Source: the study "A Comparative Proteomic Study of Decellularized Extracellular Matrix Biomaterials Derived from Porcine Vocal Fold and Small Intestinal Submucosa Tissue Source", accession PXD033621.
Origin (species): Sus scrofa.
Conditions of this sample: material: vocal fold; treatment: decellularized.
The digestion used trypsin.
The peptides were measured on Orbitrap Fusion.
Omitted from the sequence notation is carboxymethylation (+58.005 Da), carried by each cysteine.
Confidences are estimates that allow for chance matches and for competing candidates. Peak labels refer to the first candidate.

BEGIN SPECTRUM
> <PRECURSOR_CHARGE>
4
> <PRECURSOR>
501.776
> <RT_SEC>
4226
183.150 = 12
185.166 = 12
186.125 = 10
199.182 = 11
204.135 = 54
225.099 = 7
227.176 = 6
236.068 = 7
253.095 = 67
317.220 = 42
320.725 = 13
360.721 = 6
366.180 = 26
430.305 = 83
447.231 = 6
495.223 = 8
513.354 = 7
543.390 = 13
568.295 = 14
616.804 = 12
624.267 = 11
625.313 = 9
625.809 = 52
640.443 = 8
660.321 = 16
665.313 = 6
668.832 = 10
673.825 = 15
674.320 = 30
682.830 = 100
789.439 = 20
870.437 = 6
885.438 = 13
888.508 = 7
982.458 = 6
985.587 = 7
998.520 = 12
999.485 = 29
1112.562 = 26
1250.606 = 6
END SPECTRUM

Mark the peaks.
204.14: y2 +GK
317.22: y3 +L
430.31: y4 +I
543.39: y5 +I
640.44: y6 +P
320.73: y6^2
253.10: b2 +DH
366.18: b3 +I
495.22: b4 +E
624.27: b5 +E
447.23: b7^2 +IR
568.30: b9^2 +LE
1250.61: b10 +D
625.81: b10^2
682.83: b11^2 +N
186.13: y2-H2O
616.80: b10-H2O^2
673.83: b11-H2O^2
674.32: b11-NH3^2
225.10: a2
199.18: II-CO internal
227.18: II internal

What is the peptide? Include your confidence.
DHIEEIRLEDNPIILGK
Confidence: 0.99
Close rivals: nothing close